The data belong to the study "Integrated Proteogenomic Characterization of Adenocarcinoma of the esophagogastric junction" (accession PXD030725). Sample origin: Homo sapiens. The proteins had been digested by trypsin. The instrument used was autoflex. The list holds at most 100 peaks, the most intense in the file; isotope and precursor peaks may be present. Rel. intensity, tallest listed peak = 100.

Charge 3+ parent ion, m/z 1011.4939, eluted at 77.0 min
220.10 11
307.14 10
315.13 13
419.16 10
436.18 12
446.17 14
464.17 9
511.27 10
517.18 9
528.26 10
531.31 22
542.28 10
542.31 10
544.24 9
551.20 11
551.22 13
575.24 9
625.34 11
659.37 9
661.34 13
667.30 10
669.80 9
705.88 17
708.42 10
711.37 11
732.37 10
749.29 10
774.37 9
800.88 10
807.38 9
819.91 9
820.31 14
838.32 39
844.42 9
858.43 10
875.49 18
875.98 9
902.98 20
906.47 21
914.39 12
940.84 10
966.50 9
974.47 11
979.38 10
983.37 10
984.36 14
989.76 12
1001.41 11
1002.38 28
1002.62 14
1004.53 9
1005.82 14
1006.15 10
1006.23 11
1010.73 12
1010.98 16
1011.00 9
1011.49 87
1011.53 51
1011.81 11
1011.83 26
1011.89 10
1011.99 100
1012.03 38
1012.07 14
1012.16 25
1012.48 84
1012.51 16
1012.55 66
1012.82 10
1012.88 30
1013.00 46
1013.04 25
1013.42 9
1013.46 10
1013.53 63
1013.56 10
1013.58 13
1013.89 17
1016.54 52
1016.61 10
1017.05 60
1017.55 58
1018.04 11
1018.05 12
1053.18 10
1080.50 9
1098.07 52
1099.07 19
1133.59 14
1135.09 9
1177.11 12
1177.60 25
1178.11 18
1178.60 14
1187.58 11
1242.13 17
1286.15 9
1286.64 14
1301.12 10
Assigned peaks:
y4	542.28
y7 +HNI	906.47
y14^2+	875.49
y17^2+ +PNA	1016.54
y18^2+ +Y	1098.07
y19^2+ +A	1133.59
y20^2+ +S	1177.11
b5	464.17
b6 +S	551.20
b9 +ESA	838.32
b5-H2O	446.17
b9-H2O	820.31
b10-H2O	983.37
a5	436.18
prec-NH3^3+	1005.82
prec^3+	1011.49
int. NAE	315.13
y14^2+ iso1	875.98
prec-NH3^3+ iso1	1006.15
prec^3+ iso1	1011.83
y17^2+ iso1	1017.05
y17^2+ iso2	1017.55
y17^2+ iso3	1018.05
y20^2+ iso1	1177.60
Suggested sequence: GGGYESESAYPNAELVFLEIHNIHVMR [0.90]
PTMs: none | Chemical formula: C135H202N36O42S | Monoisotopic mass: 3031.4498 Da | Precursor error: +3.3 ppm | Backbone bonds with an ion: 9 of 26 | Precursor neutral mass: 3031.460 Da